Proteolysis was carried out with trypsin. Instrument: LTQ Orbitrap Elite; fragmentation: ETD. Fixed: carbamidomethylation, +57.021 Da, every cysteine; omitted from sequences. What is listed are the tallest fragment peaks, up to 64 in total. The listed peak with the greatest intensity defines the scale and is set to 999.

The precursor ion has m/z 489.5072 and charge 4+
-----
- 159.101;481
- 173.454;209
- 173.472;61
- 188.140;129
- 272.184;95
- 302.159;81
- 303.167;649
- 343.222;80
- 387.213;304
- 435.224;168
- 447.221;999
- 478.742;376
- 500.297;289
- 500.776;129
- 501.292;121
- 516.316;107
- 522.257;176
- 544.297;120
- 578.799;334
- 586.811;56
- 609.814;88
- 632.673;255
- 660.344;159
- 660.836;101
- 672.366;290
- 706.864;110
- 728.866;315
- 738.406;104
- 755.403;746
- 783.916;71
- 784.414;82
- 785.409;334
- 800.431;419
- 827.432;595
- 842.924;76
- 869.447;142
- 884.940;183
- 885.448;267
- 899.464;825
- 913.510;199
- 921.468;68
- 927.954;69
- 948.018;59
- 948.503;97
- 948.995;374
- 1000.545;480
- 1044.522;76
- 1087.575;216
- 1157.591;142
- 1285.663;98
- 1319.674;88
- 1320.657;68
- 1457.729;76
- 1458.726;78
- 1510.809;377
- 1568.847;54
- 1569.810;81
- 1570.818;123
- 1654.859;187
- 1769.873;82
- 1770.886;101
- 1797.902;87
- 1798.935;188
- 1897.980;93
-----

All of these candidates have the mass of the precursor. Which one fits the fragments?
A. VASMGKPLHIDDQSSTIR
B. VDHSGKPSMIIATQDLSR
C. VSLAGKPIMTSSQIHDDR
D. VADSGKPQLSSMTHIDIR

Option D. For the c and z ions, the match counts are 7 for A, 7 for B, 3 for C and 33 for D.

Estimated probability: 99%
Peak annotations: y4 = 516.32; z1 = 159.10; z2 = 272.18; z3 = 387.21; z4 = 500.30; z6 = 738.41; z7 = 869.45; z7²⁺ = 435.22; z8²⁺ = 478.74; z9²⁺ = 522.26; z10²⁺ = 578.80; z13²⁺ = 755.40; z14²⁺ = 783.92; z15²⁺ = 827.43; z16²⁺ = 884.94; c2 = 188.14; c3 = 303.17; c5 = 447.22; c7 = 672.37; c8 = 800.43; c9 = 913.51; c10 = 1000.55; c10²⁺ = 500.78; c11 = 1087.58; c11²⁺ = 544.30; c12²⁺ = 609.81; c13 = 1319.67; c13²⁺ = 660.34; c14²⁺ = 728.87; c15 = 1569.81; c15²⁺ = 785.41; c16²⁺ = 842.92; c17 = 1797.90; c17²⁺ = 899.46; z9+H = 1044.52; z11+H = 1285.66; z13+H = 1510.81; z15+H = 1654.86; c3-H = 302.16; z14²⁺ isotope = 784.41; z16²⁺ isotope = 885.45; c15 isotope = 1570.82